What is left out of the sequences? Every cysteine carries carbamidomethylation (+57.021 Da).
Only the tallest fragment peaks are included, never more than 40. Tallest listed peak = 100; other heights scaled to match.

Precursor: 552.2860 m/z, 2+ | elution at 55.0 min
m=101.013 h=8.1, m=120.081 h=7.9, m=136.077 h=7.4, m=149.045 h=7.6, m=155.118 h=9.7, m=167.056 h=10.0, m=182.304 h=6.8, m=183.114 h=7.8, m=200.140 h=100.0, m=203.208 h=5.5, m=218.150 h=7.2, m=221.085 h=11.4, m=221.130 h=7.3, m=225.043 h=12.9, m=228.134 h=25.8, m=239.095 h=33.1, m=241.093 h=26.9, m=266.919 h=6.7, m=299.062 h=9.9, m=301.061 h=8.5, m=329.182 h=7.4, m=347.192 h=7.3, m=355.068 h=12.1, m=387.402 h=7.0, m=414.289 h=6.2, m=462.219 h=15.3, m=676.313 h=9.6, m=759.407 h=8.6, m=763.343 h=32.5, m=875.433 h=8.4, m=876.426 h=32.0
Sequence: NILSVDN[Deamidated]EAK, 99%
Chemical formula: C46H78N12O19; Theoretical neutral mass: 1102.5506 Da; Mass error: +6.2 ppm; Explained intensity: 51%; Bonds covered: 6 of 9; Source protein: RanBP2-type domain-containing protein (npp-7, P91457); Order not shown by the fragments: N1-I2, V5-D6, A9-K10
Identified fragments: 200.140 is a2; 218.150 is y2; 228.134 is b2; 329.182 is y3-H2O; 347.192 is y3; 462.219 is y4; 676.313 is y6; 763.343 is y7; 876.426 is y8

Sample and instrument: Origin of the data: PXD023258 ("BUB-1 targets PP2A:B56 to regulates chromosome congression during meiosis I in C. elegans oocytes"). organism=Caenorhabditis elegans. Recorded for this sample: material: embryo extract; genotype: endogenous GFP-tagged BUB-1; treatment: GFP nanobody pull-down. Protein cleavage by trypsin. Acquisition was done on Q Exactive Plus.